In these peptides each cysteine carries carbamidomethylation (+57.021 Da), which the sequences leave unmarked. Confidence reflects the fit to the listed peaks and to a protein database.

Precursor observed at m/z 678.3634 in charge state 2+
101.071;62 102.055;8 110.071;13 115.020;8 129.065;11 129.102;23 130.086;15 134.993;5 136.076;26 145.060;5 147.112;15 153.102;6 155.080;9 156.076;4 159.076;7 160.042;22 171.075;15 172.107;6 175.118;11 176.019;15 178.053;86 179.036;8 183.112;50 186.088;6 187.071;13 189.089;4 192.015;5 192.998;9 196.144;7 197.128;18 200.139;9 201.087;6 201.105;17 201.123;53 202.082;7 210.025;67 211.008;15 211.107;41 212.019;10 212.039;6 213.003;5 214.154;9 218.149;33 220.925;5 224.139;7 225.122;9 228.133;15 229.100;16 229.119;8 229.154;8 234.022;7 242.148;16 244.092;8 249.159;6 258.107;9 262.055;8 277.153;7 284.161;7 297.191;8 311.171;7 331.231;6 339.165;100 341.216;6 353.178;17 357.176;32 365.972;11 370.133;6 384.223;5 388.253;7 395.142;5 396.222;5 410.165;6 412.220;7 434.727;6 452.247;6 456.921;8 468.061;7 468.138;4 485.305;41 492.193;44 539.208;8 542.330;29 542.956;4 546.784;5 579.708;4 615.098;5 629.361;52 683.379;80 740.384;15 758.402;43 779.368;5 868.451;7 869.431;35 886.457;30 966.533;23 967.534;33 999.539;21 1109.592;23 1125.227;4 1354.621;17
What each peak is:
101.071  Q immonium
102.055  a1
129.102  y1-H2O
130.086  y1-NH3
147.112  y1
201.123  a2
211.107  b2-H2O
229.119  b2
339.165  b3-H2O
341.216  int(VQL)
357.176  b3
388.253  y3
396.222  int(GPQL)
434.727  y8-H2O^2+
452.247  b4-H2O
485.305  y4
542.330  y5
629.361  y6
740.384  y7-NH3
868.451  y8-H2O
869.431  y8-NH3
886.457  y8
999.539  y9
1109.592  y10-H2O
Top hit: EVQLEQSGPQLK
Estimated confidence: 90%
Also possible: EVQLQESGPQLK, 10%
The peaks leave doubt about the order of one residue pair.
Modifications: none
Calculated mass: 1354.7092 Da
Precursor error: +2.2 ppm
Cleavages seen: 8 of 11
Protein match: Immunoglobulin heavy chain variable region (IGHV, Q683Y7)
Residues: 1-12
Neutral mass: 1354.712 Da

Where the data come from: Sample species: Mus musculus. Recorded for this sample: strain: C57BL/6J; material: testis; time: 8 weeks of age; extract: calmodulin immunoprecipitation eluate. Enzyme used for proteolysis: trypsin. Instrument = Q Exactive HF. These are deconvoluted peaks, so an ion of higher charge, the precursor included, can appear at its 1+ m/z.